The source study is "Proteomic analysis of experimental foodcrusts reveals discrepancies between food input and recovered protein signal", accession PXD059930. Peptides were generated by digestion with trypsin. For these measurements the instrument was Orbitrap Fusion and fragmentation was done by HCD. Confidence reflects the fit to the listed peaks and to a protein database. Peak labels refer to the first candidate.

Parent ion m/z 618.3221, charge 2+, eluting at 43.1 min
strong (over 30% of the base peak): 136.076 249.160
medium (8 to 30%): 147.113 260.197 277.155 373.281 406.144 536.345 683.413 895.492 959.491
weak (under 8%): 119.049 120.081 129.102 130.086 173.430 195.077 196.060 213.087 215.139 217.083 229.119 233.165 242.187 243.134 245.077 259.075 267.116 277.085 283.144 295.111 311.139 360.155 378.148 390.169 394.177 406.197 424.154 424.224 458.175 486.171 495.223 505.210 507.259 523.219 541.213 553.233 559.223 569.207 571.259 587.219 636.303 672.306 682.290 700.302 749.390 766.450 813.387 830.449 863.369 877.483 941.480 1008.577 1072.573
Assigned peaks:
y1	147.11
y2	260.20
y3	373.28
y4	536.35
y5	683.41
y6	830.45
y7	959.49
y8	1072.57
b2	277.16
b3	406.20
b4	553.23
b5	700.30
b6	863.37
y1-18	129.10
y1-17	130.09
y2-18	242.19
y6-64	766.45
y7-64	895.49
y7-18	941.48
y8-64	1008.58
b5-64	636.30
b5-18	682.29
a2	249.16
a5	672.31
internal-LE-28	215.14
internal-LE	243.13
internal-EM(ox)-18	259.08
internal-M(ox)F-28	267.12
internal-EM(ox)	277.09
internal-FY-28	283.14
internal-M(ox)F	295.11
internal-FY	311.14
internal-LEM(ox)	390.17
internal-EM(ox)F-18	406.14
internal-EM(ox)F	424.15
internal-FYI	424.22
internal-M(ox)FY	458.18
internal-M(ox)FYI	571.26
internal-EM(ox)FY	587.22
Imm-F	120.08
Imm-Y	136.08
Peptide matches:
1. YLEM(ox)FYILK | 0.99
Monoisotopic mass: 1234.6308 Da | Matched intensity: 87% | Measured neutral mass: 1234.630 Da | Residues whose order the peaks leave open: none